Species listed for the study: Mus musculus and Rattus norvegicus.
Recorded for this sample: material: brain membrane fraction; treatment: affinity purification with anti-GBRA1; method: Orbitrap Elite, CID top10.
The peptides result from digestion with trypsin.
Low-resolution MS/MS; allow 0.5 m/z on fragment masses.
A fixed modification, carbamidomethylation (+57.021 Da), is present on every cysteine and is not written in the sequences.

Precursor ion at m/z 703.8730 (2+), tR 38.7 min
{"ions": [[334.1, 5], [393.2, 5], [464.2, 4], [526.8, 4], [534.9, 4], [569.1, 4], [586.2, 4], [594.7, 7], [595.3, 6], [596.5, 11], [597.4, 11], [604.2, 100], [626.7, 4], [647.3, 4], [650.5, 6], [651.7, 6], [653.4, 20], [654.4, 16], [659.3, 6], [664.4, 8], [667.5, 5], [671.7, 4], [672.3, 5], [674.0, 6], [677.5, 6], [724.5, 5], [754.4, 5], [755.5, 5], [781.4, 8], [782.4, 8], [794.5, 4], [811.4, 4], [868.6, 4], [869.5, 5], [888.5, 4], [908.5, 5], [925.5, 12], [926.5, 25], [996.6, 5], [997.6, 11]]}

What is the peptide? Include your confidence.
* EAPLAGSGAGPGPGLR (confidence 99%)

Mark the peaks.
393.2 -> b4-H2O | 464.2 -> b5-H2O | 596.5 -> y6 | 604.2 -> y14²⁺ | 653.4 -> y7 | 724.5 -> y8 | 754.4 -> b9 | 781.4 -> y9 | 811.4 -> b10 | 868.6 -> y10 | 925.5 -> y11 | 996.6 -> y12

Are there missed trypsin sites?
It has none.

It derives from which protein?
Transmembrane 217, retrotransposed (Tmem271rt, A0A1Y7VLQ2, Mus musculus), residues 76 to 91.